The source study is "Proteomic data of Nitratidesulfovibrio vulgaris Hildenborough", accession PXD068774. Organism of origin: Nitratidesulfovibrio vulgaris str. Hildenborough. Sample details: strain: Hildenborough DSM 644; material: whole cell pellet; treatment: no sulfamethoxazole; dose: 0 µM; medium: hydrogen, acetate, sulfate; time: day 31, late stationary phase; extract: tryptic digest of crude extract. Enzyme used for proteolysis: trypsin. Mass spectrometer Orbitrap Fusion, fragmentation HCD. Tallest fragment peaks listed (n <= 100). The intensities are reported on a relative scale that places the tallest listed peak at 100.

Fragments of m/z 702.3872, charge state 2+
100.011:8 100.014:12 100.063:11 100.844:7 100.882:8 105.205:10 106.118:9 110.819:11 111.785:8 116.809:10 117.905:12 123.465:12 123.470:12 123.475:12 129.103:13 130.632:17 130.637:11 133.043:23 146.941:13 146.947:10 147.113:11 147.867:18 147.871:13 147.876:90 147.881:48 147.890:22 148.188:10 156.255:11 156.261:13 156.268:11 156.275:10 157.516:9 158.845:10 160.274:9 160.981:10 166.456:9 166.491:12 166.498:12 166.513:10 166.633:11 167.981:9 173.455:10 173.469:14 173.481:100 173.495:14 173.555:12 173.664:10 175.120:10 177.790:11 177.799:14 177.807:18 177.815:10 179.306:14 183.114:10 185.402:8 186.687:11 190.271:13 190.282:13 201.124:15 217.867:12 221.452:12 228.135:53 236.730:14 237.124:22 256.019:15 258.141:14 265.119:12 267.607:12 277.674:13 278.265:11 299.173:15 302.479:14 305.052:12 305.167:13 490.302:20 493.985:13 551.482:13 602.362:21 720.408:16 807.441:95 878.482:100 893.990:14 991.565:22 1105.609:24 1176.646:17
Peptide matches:
#1 LNANLASMVTTIR (prob. 99%)
PTMs: none
Formula: C59H106N18O19S
Mass error: -0.3 ppm
Protein's organism: Nitratidesulfovibrio vulgaris
Residues the ladder does not order: L1-N2, M8-V9, T10-I12
Ions assigned:
175.120	y(1)
228.135	b(2)
299.173	b(3)
490.302	y(4)
720.408	y(6)
807.441	y(7)
878.482	y(8)
991.565	y(9)
1105.609	y(10)
1176.646	y(11)